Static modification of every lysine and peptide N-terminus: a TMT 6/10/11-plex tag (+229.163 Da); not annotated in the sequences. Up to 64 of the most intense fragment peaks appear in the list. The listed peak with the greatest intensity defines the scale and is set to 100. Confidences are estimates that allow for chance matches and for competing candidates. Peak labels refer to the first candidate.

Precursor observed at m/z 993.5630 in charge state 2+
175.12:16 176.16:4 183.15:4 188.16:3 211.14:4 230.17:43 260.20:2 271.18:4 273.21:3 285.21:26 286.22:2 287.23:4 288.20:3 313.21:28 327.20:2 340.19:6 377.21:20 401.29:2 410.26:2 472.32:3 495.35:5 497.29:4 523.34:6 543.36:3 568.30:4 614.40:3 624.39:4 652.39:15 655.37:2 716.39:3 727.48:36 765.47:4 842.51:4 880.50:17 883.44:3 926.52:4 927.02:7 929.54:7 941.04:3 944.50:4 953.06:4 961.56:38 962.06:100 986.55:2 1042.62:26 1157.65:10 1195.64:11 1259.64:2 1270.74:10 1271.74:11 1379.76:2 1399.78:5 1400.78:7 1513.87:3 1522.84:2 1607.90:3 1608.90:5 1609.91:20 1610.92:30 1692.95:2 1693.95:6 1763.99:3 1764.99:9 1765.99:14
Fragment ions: 175.12 (y1); 230.17 (intact tag); 271.18 (y2-NH3); 288.20 (y2); 327.20 (internal LAAA); 340.19 (internal PLE); 377.21 (b1); 401.29 (y3); 410.26 (b2-CH4SO); 472.32 (y4); 523.34 (b3-CH4SO); 543.36 (y5); 568.30 (internal PLELD); 614.40 (y6); 652.39 (b4-CH4SO); 716.39 (b4); 727.48 (y7); 765.47 (b5-CH4SO); 842.51 (y8); 880.50 (b6-CH4SO); 929.54 (y9); 944.50 (b6); 961.56 (precursor-CH4SO 2+); 1042.62 (y10); 1157.65 (y11); 1195.64 (b9-CH4SO); 1259.64 (b9); 1270.74 (y12); 1271.74 (y12 isotope); 1379.76 (b11-CH4SO); 1399.78 (y13); 1400.78 (y13 isotope); 1609.91 (y15); 1610.92 (y15 isotope)
Peptide call: M[Oxidation]PLELDLSDLAAAILR
Certainty: 0.99
Modified residues: oxidation on M1 | Elemental formula: C85[13C]4H153N20[15N]O27S | Theoretical neutral mass: 1985.1070 Da | Share of listed intensity explained: 59% | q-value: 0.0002 | Order not fixed by the main ion series: P2-L3

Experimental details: Taxon: Drosophila melanogaster. Sample conditions: run type: fraction series; strain: w1118; material: thorax (skeletal muscle), male; mixed conditions: age 1 week and 8 weeks; fraction: 11. Digestion was done with trypsin. Instrument: Orbitrap Fusion (fragmentation by HCD).